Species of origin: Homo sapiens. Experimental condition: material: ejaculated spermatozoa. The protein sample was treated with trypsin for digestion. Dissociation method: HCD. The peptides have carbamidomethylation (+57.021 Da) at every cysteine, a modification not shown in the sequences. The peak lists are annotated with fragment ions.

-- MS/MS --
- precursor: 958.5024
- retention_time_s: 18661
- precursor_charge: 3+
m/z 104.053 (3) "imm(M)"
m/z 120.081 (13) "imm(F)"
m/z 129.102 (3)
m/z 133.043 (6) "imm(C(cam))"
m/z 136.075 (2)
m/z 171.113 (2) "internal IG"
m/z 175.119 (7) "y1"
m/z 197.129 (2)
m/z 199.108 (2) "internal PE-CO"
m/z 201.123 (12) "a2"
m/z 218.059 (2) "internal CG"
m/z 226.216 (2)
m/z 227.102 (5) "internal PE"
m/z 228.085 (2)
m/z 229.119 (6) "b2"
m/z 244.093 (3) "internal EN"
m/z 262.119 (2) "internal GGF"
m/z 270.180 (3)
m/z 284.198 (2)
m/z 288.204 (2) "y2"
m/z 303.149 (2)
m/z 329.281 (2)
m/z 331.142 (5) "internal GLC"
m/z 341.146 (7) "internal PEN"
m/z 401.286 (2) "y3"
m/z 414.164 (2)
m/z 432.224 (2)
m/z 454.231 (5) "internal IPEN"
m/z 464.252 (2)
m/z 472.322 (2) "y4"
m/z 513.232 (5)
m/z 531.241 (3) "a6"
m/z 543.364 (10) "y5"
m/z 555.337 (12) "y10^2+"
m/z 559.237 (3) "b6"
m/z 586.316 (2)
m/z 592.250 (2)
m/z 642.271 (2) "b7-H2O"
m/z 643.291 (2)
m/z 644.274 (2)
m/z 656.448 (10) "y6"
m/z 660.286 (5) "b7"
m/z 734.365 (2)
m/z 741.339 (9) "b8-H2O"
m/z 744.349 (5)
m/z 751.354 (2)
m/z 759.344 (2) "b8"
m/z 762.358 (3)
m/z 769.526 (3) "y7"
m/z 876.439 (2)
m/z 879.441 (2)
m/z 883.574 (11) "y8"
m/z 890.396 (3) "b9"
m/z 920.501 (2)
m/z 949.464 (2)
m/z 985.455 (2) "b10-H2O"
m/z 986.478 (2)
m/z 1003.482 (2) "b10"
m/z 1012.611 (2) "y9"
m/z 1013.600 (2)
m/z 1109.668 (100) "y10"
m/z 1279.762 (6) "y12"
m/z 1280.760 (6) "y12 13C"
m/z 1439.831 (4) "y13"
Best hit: DISDGATVMIGGFGLCGIPENLIAALLR (99%)
Modified residues: only the fixed ones; Formula: C126H209N33O39S2; Precursor mass error: +0.9 ppm; Species: Homo sapiens